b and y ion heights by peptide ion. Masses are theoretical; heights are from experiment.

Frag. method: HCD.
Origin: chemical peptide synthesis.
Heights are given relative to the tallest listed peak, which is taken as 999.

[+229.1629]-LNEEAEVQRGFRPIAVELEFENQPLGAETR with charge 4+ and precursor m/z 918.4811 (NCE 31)
(175.119,10) [y1+], (276.167,30) [y2+], (372.206,10) [y7++], (533.268,20) [y5+], (715.382,10) [b4+]
(723.394,20) [b17+++], (743.405,80) [y7+], (804.102,20) [b19+++], (871.463,10) [y8+], (896.139,20) [b21+++]
(915.462,20) [b6+], (919.487,999) [y24+++], (934.154,20) [b22+++], (962.502,10) [y25+++], (976.840,30) [b23+++]
(985.506,20) [y9+], (1114.549,10) [y10+], (1132.586,20) [b28+++], (1261.617,10) [y11+]

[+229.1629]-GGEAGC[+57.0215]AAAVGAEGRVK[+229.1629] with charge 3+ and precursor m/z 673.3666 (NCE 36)
(287.192,130) [b1+], (316.226,50) [y3++], (344.213,60) [b2+], (344.737,899) [y4++], (376.276,519) [y1+]
(409.258,30) [y5++], (444.777,60) [y6++], (473.256,360) [b3+], (475.344,360) [y2+], (522.822,240) [y8++]
(544.293,260) [b4+], (558.340,210) [y9++], (593.859,170) [y10++], (601.314,290) [b5+], (629.377,140) [y11++]
(631.445,10) [y3+], (688.467,240) [y4+], (709.393,110) [y12++], (737.904,270) [y13++], (761.345,420) [b6+]
(772.378,360) [b15++], (773.422,490) [y14++], (817.509,140) [y5+], (821.912,130) [b16++], (832.382,460) [b7+]
(837.943,110) [y15++], (866.454,200) [y16++], (888.546,140) [y6+], (903.419,519) [b8+], (945.568,999) [y7+]
(974.456,769) [b9+], (1044.636,470) [y8+], (1073.525,240) [b10+], (1115.673,420) [y9+], (1130.546,90) [b11+]
(1186.711,250) [y10+], (1201.583,70) [b12+], (1257.748,140) [y11+], (1330.626,200) [b13+], (1387.647,30) [b14+]
(1417.778,60) [y12+], (1474.800,80) [y13+], (1545.837,30) [y14+]

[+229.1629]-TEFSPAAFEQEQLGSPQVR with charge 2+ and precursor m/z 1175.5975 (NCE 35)
(175.119,350) [y1+], (274.187,60) [y2+], (331.218,370) [b1+], (460.260,959) [b2+], (499.299,330) [y4+]
(586.331,100) [y5+], (607.329,719) [b3+], (643.352,310) [y6+], (694.361,929) [b4+], (756.436,170) [y7+]
(791.414,40) [b5+], (862.451,360) [b6+], (884.495,300) [y8+], (933.488,480) [b7+], (1013.537,130) [y9+]
(1080.556,210) [b8+], (1141.596,370) [y10+], (1209.599,220) [b9+], (1270.639,250) [y11+], (1337.657,120) [b10+]
(1417.707,340) [y12+], (1466.700,130) [b11+], (1488.744,240) [y13+], (1559.781,110) [y14+], (1594.759,120) [b12+]
(1656.834,999) [y15+], (1707.843,80) [b13+], (1743.866,430) [y16+], (1764.864,70) [b14+], (1851.896,70) [b15+]
(1890.934,260) [y17+]